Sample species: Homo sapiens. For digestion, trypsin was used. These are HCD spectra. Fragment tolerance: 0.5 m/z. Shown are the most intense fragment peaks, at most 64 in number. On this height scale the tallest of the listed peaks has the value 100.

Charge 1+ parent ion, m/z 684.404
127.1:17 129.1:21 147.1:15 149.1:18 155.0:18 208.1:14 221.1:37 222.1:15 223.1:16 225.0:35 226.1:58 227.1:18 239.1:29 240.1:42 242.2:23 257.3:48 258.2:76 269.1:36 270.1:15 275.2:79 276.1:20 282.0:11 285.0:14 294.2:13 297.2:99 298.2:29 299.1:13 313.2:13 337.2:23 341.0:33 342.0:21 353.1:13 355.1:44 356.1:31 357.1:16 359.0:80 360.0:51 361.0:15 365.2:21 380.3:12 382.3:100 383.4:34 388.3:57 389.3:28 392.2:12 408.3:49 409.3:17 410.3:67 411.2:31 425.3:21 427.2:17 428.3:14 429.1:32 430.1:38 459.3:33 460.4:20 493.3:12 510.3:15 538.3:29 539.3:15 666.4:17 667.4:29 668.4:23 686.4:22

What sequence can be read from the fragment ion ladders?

Precursor: m/z 684.404; charge: 1+; neutral mass: 683.397 Da.

For the y series, read from the C-terminus and start from water plus a proton (19.018):
y1 147.1: +128.1 = K/Q
y2 275.2: +128.1 = K/Q
y3 388.3: +113.1 = L/I
y4 459.3: +71.0 = A
MH+ exceeds the last y ion by 225.1, corresponding to a gap, perhaps K/Q + P

b ladder, read from the N-terminal end, beginning with a proton (1.007):
b2 155.0: +154.0 = a gap, perhaps G + P
b3 226.1: +71.1 = A
b4 297.2: +71.1 = A
b5 410.3: +113.1 = L/I
b6 538.3: +128.0 = K/Q
Step from the final b ion to the whole peptide (MH+ - H2O): 128.1 = K/Q

From these steps alone: (154.0 Da)AAL(K/Q)(K/Q). Leu and Ile weigh the same, so both are written L.

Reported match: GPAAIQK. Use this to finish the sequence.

The gap of 154.0 is GP, calculated 154.074.
The whole peptide comes to 683.397 Da, against 683.397 measured.

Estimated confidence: 95%
Assignments:
- 382.3: a5
- 297.2: b4
- 275.2: y2
- 258.2: y2-NH3
- 410.3: b5
- 226.1: b3
- 388.3: y3
- 269.1: a4
- 459.3: y4
- 538.3: b6
- 667.4: precursor-NH3
- 129.1: y1-H2O
- 155.0: b2
- 666.4: precursor-H2O
- 127.1: a2
- 510.3: a6
- 147.1: y1
- 392.2: b5-H2O